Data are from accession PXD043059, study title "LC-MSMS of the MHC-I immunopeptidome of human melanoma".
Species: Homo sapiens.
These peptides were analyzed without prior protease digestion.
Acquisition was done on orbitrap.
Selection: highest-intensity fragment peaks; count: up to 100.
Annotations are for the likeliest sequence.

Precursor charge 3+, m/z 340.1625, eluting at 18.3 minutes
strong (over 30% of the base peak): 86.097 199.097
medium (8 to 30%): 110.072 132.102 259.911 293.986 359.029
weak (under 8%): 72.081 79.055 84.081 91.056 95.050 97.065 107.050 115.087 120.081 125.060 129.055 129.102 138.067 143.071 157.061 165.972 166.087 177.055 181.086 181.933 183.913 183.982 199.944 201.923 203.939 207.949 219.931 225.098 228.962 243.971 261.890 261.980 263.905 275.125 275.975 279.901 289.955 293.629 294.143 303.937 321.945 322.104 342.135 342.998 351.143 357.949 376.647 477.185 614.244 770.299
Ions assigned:
132.102	y1 +I
275.125	b2 +HH
138.067	b2++
477.185	b4 +DS
614.244	b5 +H
351.143	b6++ +S
342.135	b6-H2O++
770.299	b7-H2O
72.081	immonium V
86.097	immonium L/I
110.072	immonium H
Suggested sequence: HHDSHSSVI (prob. 99%)
Mods: none; Explained intensity: 26%; Bonds covered: 5 of 8; Protein match: Cyclin-T1 (CCNT1, O60563); Observed mass: 1017.466 Da; Residues the ladder does not order: D3-S4, S7-V8